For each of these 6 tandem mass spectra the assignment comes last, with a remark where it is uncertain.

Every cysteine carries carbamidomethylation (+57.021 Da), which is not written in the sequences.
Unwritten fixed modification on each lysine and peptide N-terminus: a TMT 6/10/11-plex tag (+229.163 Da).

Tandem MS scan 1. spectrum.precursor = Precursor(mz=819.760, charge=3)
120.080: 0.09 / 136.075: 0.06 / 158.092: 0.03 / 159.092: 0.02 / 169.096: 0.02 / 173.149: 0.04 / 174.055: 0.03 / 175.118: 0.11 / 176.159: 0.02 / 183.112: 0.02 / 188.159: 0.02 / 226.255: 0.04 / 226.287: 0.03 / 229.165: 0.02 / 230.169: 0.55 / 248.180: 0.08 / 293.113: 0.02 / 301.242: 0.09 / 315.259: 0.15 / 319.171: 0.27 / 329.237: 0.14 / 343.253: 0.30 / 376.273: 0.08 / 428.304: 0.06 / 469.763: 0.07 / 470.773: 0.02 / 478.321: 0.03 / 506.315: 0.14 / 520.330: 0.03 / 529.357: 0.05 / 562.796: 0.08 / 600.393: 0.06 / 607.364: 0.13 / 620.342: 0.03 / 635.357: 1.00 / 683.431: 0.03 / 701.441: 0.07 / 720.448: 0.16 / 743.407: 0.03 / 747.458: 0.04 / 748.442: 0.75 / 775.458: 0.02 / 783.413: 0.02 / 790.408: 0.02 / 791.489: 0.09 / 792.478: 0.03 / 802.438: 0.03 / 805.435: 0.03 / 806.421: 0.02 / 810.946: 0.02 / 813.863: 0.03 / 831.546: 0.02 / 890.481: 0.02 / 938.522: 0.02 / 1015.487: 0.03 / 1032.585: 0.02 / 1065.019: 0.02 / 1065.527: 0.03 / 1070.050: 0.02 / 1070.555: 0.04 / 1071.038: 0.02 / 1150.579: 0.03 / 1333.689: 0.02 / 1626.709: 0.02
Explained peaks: 230.17 [tag ion] | 319.17 [y3] | 329.24 [b1] | 175.12 [y1] | 301.24 [a1] | 120.08 [imm F] | 562.80 [y8 2+] | 469.76 [y6 2+] | 701.44 [b5] | 428.30 [b2] | 600.39 [b4] | 529.36 [b3] | 1070.56 [b15 2+ iso1] | 158.09 [y1-NH3] | 1065.53 [y17 2+ iso1] | 813.86 [y12-NH3 2+] | 683.43 [b5-H2O] | 1015.49 [y16 2+] | 938.52 [y6] | 1032.59 [b7] | 1333.69 [b10] | 1070.05 [b15 2+] | 1626.71 [y12-NH3] | 1065.02 [y17 2+] | 159.09 [imm W]
Candidate sequences: {"VVTATLW(+31.99)GEDADKFDGSR": "fairly high, 90%"}
Monoisotopic mass: 2456.2589 Da
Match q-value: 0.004
Protein: Replication protein A 70 kDa DNA-binding subunit (RPA1, P27694)
Protein's organism: Homo sapiens

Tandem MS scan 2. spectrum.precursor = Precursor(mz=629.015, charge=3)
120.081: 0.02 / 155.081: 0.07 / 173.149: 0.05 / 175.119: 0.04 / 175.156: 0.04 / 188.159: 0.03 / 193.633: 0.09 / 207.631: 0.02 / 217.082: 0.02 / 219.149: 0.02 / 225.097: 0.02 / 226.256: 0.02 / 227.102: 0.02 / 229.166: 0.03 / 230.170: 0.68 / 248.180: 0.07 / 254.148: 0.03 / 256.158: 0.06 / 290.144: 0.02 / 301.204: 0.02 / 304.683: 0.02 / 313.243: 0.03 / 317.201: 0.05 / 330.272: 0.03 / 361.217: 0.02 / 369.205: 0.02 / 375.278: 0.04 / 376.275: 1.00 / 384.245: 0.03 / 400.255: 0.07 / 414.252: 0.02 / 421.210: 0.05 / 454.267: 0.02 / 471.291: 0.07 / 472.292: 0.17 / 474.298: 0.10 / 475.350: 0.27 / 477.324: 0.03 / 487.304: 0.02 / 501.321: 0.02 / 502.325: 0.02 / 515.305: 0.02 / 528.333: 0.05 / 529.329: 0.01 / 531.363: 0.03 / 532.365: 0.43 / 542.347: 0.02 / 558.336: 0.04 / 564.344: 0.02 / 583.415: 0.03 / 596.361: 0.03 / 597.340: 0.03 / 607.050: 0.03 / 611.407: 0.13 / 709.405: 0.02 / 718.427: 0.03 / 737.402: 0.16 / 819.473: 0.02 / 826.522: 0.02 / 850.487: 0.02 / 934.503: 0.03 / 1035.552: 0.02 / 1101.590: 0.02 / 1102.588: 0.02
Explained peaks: 376.28 [y1] | 230.17 [tag ion] | 737.40 [b5] | 528.33 [y3-H2O] | 317.20 [b1] | 421.21 [PPPE internal] | 477.32 [y2] | 718.43 [y5] | 934.50 [y7] | 1035.55 [y8] | 414.25 [b2] | 850.49 [b6] | 709.41 [a5] | 819.47 [y6]
Candidate sequences: {"SPPPELTDTATS(-18.01)TK": "low, 50%", "SPPPELTDTAT(-18.01)STK": "very low, 25%", "SPPPELTDT(-18.01)ATSTK": "very low, 5%", "something unlisted": "very low, 20%"}
The site of the modification is ambiguous.
Protein: Proliferation marker protein Ki-67 (MKI67, P46013)
Protein's organism: Homo sapiens

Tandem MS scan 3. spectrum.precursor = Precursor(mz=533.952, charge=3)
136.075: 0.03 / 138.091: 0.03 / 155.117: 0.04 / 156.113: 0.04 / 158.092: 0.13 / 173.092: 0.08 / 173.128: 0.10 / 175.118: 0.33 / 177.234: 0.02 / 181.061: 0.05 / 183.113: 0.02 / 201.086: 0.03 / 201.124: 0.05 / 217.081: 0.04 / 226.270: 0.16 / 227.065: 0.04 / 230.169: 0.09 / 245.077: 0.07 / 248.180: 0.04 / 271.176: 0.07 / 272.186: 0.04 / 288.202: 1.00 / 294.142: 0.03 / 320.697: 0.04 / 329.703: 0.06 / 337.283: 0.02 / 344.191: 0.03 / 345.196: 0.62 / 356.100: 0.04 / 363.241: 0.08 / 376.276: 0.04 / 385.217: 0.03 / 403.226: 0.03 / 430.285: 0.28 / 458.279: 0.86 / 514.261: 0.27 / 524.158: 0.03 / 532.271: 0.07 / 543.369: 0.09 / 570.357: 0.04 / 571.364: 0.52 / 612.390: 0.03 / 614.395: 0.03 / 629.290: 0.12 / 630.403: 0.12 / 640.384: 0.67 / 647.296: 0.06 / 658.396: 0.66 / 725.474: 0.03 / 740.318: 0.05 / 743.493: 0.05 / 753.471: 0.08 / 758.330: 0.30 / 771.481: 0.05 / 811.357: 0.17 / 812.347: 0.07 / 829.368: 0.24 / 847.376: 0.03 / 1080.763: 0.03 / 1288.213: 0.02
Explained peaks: no assignments
Candidate sequences: no reliable match

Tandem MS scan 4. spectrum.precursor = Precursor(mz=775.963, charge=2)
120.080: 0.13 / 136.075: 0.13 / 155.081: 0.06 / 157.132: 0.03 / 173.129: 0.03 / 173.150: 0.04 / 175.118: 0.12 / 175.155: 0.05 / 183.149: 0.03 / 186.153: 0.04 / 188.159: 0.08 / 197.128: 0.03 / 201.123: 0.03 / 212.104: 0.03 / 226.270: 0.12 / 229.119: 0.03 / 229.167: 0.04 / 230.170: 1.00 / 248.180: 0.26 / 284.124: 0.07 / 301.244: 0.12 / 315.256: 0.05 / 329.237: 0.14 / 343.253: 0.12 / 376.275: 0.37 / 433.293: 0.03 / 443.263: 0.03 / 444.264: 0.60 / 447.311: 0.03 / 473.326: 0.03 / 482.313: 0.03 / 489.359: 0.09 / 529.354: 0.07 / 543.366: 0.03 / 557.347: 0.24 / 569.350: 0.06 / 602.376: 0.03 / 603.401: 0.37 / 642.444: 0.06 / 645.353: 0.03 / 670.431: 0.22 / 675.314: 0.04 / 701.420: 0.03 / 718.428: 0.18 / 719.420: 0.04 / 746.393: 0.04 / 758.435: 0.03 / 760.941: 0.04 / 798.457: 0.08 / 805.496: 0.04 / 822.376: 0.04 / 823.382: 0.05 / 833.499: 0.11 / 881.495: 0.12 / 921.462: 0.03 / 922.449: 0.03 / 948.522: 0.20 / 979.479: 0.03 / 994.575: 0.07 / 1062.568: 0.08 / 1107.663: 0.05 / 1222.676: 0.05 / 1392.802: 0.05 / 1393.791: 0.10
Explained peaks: 230.17 [tag ion] | 444.26 [b2] | 603.40 [y3] | 376.28 [y1] | 557.35 [b3] | 670.43 [b4] | 948.52 [b6] | 718.43 [y4] | 329.24 [b1] | 136.08 [imm Y] | 881.50 [y5] | 301.24 [a1] | 833.50 [b5] | 489.36 [y2] | 1062.57 [b7] | 994.58 [y6] | 529.35 [a3] | 1222.68 [y8] | 1107.66 [y7] | 805.50 [a5] | 229.12 [DI internal] | 201.12 [DI-CO internal]
Candidate sequences: {"VDILYN(+0.98)NIK": "high, 99%"}
Monoisotopic mass: 1549.9121 Da
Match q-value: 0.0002
Protein: FACT complex subunit SPT16 (SUPT16H, Q9Y5B9)
Protein's organism: Homo sapiens

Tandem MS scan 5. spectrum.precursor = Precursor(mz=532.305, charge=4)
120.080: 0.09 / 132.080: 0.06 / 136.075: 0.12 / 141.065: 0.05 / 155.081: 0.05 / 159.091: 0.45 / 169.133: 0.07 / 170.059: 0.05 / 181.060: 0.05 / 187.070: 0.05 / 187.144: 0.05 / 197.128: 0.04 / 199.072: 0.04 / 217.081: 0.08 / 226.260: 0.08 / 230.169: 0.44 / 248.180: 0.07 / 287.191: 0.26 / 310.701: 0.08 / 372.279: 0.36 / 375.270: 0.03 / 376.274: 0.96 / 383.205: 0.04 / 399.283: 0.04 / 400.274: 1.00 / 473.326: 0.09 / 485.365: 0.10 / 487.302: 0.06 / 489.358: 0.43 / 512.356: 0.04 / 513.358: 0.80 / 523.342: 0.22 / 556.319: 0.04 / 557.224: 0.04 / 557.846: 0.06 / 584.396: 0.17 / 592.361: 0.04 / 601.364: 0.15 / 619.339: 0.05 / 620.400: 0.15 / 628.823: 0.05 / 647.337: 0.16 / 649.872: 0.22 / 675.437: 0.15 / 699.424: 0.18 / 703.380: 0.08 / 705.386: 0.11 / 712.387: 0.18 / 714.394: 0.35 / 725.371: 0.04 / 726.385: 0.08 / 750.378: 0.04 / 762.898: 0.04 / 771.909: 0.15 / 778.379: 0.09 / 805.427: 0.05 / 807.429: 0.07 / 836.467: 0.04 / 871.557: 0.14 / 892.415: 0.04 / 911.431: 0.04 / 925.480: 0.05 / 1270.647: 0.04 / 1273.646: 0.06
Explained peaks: 400.27 [b2] | 376.27 [y1] | 513.36 [b3] | 159.09 [imm W] | 230.17 [tag ion] | 489.36 [y2] | 372.28 [a2] | 714.39 [y10 2+] | 287.19 [b1] | 649.87 [y9 2+] | 699.42 [b5] | 584.40 [b4] | 675.44 [y3] | 771.91 [y11 2+] | 601.36 [y8 2+] | 871.56 [y5] | 705.39 [y10-H2O 2+] | 485.37 [a3] | 726.39 [b12 2+] | 807.43 [y12 2+] | 169.13 [PV-CO internal] | 557.85 [y7 2+] | 187.07 [AD internal] | 925.48 [b7] | 197.13 [PV internal] | 592.36 [y8-H2O 2+] | 762.90 [y11-H2O 2+] | 383.21 [PVW internal]
Candidate sequences: {"GILADED(-18.01)SSRPVWLK": "medium, 75%", "GILADEDS(-18.01)SRPVWLK": "very low, 10%", "something unlisted": "very low, 15%"}
The site of the modification is ambiguous.
Protein: Fatty acid synthase (FASN, P49327)
Protein's organism: Homo sapiens

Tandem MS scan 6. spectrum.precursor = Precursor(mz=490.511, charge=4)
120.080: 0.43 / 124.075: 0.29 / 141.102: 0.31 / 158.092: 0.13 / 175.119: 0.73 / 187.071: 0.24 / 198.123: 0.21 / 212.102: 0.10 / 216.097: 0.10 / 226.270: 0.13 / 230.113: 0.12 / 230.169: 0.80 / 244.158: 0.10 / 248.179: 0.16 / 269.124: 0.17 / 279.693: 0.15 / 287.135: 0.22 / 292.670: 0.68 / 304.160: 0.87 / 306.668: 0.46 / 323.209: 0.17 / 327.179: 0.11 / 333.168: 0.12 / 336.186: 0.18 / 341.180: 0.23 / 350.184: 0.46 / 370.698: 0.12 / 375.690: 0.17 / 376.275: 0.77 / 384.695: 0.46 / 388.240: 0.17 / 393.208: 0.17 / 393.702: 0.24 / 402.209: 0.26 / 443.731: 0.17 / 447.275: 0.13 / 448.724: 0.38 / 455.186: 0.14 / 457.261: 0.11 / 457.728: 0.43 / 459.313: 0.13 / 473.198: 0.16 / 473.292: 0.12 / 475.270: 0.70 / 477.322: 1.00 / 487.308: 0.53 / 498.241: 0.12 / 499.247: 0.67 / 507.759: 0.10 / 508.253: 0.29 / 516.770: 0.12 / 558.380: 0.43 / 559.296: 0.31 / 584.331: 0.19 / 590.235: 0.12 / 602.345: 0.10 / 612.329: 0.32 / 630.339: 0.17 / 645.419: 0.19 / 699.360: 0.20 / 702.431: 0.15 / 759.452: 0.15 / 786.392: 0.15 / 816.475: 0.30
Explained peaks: 230.17 [tag ion] | 376.28 [y1] | 475.27 [b3] | 499.25 [b8-H2O 2+] | 306.67 [b4 2+] | 384.70 [b6-H2O 2+] | 350.18 [b5 2+] | 457.73 [b7 2+] | 558.38 [y3] | 448.72 [b7-H2O 2+] | 612.33 [b4] | 816.48 [y7] | 508.25 [b8 2+] | 393.70 [b6 2+] | 341.18 [b5-H2O 2+] | 287.14 [TQG internal] | 699.36 [b5] | 584.33 [a4] | 388.24 [b2] | 269.12 [TQG-H2O internal] | 323.21 [y4 2+] | 759.45 [y6] | 279.69 [y3 2+] | 786.39 [b6] | 702.43 [y5] | 459.31 [y2] | 447.28 [a3] | 230.11 [QT internal] | 457.26 [b3-H2O] | 216.10 [SQ internal] | 212.10 [QT-H2O internal]
Candidate sequences: {"ASSHSSQTQGGGSVT(-18.01)K": "low, 55%", "ASSHSSQTQGGGS(-18.01)VTK": "very low, 20%", "something unlisted": "very low, 25%"}
The site of the modification is ambiguous.

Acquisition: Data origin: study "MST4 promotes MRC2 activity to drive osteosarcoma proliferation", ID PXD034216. Species sampled: Homo sapiens. Conditions of this sample: strain: SaOS-2; material: osteosarcoma cells; tmt mix: MST4 overexpression and empty vector control, three replicates each. The proteins underwent trypsin digestion. Spectra from Orbitrap Fusion, fragmentation method HCD.